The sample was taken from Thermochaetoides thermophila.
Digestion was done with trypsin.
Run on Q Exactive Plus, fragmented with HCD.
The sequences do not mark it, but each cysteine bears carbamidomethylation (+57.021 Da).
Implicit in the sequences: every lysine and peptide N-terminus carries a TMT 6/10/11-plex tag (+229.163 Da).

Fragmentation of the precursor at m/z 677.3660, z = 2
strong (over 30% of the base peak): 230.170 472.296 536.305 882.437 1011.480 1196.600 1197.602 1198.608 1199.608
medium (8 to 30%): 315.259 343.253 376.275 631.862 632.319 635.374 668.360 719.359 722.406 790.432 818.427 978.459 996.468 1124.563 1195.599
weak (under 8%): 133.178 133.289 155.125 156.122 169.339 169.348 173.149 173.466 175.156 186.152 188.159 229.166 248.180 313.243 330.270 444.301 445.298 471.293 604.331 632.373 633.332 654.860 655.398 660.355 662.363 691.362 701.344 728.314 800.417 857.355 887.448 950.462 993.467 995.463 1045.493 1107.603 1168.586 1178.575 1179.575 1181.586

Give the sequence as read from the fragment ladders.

Since the precursor at m/z 677.3660 has charge 2+, its neutral mass is 1352.717 Da.

y series, reading in from the C-terminus, initial value water plus a proton (19.018):
y1 376.275: +357.257 = K(+229.16)
y2 536.305: +160.030 = C(+57.02)
y3 635.374: +99.069 = V
y4 722.406: +87.032 = S
y5 882.437: +160.031 = C(+57.02)
y6 1011.480: +129.043 = E
Remaining mass between the last y ion and MH+: 342.24 = L/I with the terminal +229.16

b ions in order from the N-terminus, measured from a proton (1.007):
b1 343.253: +342.246 = L/I with the terminal +229.16
b2 472.296: +129.043 = E
b4 719.359: +247.063 = tentatively C(+57.02) + S, order unknown
b5 818.427: +99.068 = V
b6 978.459: +160.032 = C(+57.02)
Subtract the last b ion from the whole peptide (MH+, less water): 357.26 = K(+229.16)

The matching peptide is LECSVCK; 1352.720 Da is its calculated mass. These steps cannot tell L from I.

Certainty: very high, 99%
Explained peaks:
230.17	cleaved tag
1011.48	y6
536.31	y2
472.30	b2
882.44	y5
343.25	b1
818.43	b5
315.26	a1
722.41	y4
376.28	y1
719.36	b4
635.37	y3
668.36	p-H2O++
978.46	b6
790.43	a5
444.30	a2
604.33	a3
691.36	a4
993.47	y6-H2O
950.46	a6
800.42	b5-H2O
701.34	b4-H2O